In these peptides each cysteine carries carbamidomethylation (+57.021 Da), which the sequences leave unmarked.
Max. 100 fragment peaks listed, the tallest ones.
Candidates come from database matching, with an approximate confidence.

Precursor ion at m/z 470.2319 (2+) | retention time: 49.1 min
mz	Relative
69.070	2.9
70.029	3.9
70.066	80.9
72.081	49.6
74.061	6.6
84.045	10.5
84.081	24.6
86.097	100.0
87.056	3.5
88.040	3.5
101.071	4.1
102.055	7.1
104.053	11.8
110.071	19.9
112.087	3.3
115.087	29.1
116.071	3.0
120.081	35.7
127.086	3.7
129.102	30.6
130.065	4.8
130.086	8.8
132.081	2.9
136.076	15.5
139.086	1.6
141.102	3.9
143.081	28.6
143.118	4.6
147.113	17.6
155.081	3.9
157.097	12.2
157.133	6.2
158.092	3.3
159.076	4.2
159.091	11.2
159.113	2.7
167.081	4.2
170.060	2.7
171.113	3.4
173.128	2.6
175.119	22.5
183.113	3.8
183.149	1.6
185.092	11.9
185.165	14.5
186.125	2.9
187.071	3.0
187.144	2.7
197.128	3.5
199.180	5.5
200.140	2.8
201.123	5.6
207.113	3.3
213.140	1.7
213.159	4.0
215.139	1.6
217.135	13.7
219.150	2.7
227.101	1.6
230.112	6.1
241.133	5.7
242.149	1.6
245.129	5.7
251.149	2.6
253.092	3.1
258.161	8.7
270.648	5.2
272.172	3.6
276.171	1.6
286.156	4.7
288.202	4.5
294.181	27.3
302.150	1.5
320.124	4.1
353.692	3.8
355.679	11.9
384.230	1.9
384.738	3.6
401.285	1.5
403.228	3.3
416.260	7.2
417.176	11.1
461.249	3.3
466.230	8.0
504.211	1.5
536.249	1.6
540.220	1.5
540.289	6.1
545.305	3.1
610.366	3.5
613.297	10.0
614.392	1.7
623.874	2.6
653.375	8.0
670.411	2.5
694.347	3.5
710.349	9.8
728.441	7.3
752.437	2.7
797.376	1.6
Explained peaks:
- 70.066: immonium P
- 84.081: immonium K-NH3
- 88.040: immonium D
- 115.087: a2
- 120.081: immonium F
- 129.102: y1-H2O
- 130.086: y1-NH3
- 143.081: b2
- 147.113: y1
- 230.112: b3
- 276.171: y2-H2O
- 294.181: y2
- 302.150: PFG internal
- 320.124: FGD internal
- 355.679: y6^2
- 417.176: PFGD internal
- 466.230: y4
- 613.297: y5
- 710.349: y6
- 797.376: y7
Candidate sequences:
1) AASPFGDFK, confident
Molecular formula: C44H62N10O13 | Calculated monoisotopic mass: 938.4498 Da | Precursor error: -0.6 ppm | Share of listed intensity explained: 39% | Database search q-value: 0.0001 | Measured neutral mass: 938.449 Da | Residues whose order the peaks leave open: G6-D7

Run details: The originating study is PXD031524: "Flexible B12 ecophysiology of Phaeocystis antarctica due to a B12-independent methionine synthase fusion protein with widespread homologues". This sample is of Phaeocystis antarctica origin. For digestion, trypsin was used. Instrument of acquisition: Q Exactive.